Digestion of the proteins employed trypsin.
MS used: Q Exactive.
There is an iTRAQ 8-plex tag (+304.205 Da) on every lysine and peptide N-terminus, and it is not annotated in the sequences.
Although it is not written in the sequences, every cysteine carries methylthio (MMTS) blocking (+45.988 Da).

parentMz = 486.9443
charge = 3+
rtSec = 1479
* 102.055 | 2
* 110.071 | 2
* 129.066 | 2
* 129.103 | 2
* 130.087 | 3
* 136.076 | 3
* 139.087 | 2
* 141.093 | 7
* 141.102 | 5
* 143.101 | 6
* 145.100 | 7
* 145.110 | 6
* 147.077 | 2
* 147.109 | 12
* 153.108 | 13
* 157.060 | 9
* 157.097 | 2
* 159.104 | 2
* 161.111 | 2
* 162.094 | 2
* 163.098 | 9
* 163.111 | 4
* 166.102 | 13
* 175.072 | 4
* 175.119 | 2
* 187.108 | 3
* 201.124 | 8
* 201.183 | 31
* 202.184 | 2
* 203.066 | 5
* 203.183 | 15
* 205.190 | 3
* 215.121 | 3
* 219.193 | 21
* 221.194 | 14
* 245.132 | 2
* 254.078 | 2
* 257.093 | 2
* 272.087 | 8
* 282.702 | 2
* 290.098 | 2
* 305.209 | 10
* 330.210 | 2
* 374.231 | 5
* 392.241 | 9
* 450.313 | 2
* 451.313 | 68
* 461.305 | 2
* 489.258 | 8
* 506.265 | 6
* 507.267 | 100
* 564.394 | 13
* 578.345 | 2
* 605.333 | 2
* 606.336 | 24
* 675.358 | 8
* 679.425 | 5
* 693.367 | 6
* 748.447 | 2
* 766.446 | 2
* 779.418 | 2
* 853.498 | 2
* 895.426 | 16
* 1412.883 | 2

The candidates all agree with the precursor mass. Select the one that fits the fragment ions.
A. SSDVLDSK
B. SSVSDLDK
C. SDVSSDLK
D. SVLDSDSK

The answer is SDVSSDLK, option C.

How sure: very strong
Ions assigned: 147.077 int(SS-CO), 157.060 int(SS-H2O), 175.072 int(SS), 187.108 int(VS), 203.066 int(SD), 272.087 int(SSD-H2O), 282.702 y2^2+, 290.098 int(SSD), 305.209 cleaved tag, 392.241 b1, 451.313 y1, 489.258 b2-H2O, 507.267 b2, 564.394 y2, 578.345 a3, 606.336 b3, 675.358 b4-H2O, 679.425 y3, 693.367 b4, 748.447 y4-H2O, 766.446 y4, 895.426 b6